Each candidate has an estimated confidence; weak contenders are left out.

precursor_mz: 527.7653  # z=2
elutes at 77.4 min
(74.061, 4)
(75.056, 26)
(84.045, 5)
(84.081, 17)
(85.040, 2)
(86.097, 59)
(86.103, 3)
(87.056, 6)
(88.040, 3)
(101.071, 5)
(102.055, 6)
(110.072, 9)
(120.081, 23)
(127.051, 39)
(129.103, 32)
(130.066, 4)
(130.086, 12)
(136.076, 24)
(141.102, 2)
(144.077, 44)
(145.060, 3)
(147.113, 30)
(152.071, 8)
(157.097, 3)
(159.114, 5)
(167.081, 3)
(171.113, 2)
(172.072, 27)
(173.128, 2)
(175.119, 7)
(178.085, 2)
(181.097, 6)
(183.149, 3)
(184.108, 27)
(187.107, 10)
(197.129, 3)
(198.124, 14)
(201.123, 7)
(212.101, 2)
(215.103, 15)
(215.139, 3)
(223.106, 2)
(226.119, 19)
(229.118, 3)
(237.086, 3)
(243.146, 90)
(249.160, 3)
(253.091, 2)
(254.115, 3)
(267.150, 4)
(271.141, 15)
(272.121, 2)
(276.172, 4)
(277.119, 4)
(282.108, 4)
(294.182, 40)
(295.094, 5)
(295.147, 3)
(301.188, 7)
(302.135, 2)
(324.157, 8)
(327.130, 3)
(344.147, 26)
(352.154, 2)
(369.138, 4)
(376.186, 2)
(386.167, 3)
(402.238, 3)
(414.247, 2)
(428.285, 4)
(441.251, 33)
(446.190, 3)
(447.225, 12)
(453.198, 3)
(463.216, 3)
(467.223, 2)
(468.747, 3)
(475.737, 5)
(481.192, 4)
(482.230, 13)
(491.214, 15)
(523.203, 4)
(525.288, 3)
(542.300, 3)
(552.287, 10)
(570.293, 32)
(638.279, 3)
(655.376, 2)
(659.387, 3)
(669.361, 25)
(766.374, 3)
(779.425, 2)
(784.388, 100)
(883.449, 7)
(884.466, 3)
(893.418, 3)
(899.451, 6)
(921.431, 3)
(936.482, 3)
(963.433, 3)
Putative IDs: {"(cam)-NVDVEFFK": "80%"}
Fragment assignments: y6 = 784.388, a2 = 243.146, a1 = 144.077, y2 = 294.182, y3 = 441.251, y1-H2O = 129.103, y4 = 570.293, y1 = 147.113, b1 = 172.072, internal DVE = 344.147, y5 = 669.361, immonium F = 120.081, immonium K-NH3 = 84.081, internal DVEF = 491.214, internal VD = 215.103, b2 = 271.141, y1-NH3 = 130.086, internal VD-CO = 187.107, y4-H2O = 552.287, y7 = 883.449, internal VE-CO = 201.123, immonium N = 87.056, immonium E = 102.055, immonium E-H2O = 84.045, b3-NH3 = 369.138, internal EF = 277.119, y2-H2O = 276.172, internal FF-CO = 267.150, b2-NH3 = 254.115, immonium D = 88.040, b3 = 386.167, internal VE = 229.118, y6-H2O = 766.374, internal FF = 295.147, internal VEF = 376.186, b4-H2O = 467.223

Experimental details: Sample source (organism): Homo sapiens. The sample: material: anti-Flag immunoprecipitate from whole-cell lysate; extract: Flag affinity pull-down, SDS-PAGE gel bands. The sample was digested using trypsin. Setup: Q Exactive HF, HCD.